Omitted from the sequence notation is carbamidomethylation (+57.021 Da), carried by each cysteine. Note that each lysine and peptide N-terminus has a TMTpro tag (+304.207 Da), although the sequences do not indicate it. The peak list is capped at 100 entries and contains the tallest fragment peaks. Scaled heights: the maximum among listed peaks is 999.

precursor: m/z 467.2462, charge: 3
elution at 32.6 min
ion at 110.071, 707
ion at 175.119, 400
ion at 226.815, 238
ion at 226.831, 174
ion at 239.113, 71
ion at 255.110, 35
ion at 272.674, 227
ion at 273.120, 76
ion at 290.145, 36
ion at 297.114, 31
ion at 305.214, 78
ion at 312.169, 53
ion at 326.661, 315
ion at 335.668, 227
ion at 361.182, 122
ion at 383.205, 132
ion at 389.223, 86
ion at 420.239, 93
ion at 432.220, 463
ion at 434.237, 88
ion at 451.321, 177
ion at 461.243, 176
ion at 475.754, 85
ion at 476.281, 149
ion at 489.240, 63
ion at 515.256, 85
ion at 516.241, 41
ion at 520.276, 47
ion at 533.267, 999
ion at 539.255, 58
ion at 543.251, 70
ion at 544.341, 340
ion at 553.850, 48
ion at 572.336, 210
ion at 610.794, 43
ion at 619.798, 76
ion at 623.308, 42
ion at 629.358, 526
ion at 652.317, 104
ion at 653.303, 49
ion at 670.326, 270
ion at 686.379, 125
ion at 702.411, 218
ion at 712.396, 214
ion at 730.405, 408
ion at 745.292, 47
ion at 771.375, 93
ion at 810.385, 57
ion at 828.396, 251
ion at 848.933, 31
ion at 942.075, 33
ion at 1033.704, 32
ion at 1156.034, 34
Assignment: D[-18.0106]GIGTHTAADR 0.45
Fragment matches: 110.071 H immonium | 175.119 y1 | 239.113 internal-TH | 273.120 y2-NH3 | 290.145 y2 | 305.214 whole tag | 326.661 y6-H2O^2 | 335.668 y6^2 | 361.182 y3 | 432.220 y4 | 434.237 b6^2 | 461.243 precursor-H2O^3 | 475.754 b7-H2O^2 | 515.256 y5-H2O | 516.241 y5-NH3 | 520.276 b8^2 | 533.267 y5 | 544.341 a3 | 572.336 b3 | 629.358 b4 | 652.317 y6-H2O | 653.303 y6-NH3 | 670.326 y6 | 702.411 a5 | 712.396 b5-H2O | 730.405 b5 | 771.375 y7 | 810.385 y8-H2O | 828.396 y8

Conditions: For digestion, trypsin was used. Instrument used: Orbitrap Fusion Lumos.